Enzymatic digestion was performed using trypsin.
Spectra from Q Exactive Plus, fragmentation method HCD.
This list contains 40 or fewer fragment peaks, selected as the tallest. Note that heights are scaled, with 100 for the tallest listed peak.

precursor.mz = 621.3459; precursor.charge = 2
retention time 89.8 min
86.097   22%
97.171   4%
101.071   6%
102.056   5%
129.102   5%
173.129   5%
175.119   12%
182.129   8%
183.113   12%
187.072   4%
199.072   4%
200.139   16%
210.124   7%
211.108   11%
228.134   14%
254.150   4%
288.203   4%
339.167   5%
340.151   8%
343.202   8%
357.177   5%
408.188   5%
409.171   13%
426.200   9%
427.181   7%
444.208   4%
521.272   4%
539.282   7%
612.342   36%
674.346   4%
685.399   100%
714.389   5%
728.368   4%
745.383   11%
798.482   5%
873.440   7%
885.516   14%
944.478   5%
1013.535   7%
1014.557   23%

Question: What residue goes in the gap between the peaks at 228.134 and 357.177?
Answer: With a residue mass of 129.043, glutamate (E) matches the gap of 129.043.

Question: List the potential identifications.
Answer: QVESIPATQIR
Probability: 99%

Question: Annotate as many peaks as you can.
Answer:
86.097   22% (immonium L/I)
97.171   4% (?)
101.071   6% (a1)
102.056   5% (immonium E)
129.102   5% (?)
173.129   5% (?)
175.119   12% (y1)
182.129   8% (?)
183.113   12% (?)
187.072   4% (?)
199.072   4% (?)
200.139   16% (a2)
210.124   7% (b2-H2O)
211.108   11% (b2-NH3)
228.134   14% (b2)
254.150   4% (?)
288.203   4% (y2)
339.167   5% (b3-H2O)
340.151   8% (b3-NH3)
343.202   8% (y6^2+)
357.177   5% (b3)
408.188   5% (?)
409.171   13% (?)
426.200   9% (b4-H2O)
427.181   7% (b4-NH3)
444.208   4% (b4)
521.272   4% (?)
539.282   7% (b5-H2O)
612.342   36% (parent-H2O^2+)
674.346   4% (?)
685.399   100% (y6)
714.389   5% (?)
728.368   4% (?)
745.383   11% (?)
798.482   5% (y7)
873.440   7% (?)
885.516   14% (y8)
944.478   5% (?)
1013.535   7% (?)
1014.557   23% (y9)
Probably co-isolated: EGIAQAEQEIR, charge 2, m/z 622.32; its peaks: b2 187.072, y5 674.346, y6 745.383, y7 873.440, y8 944.478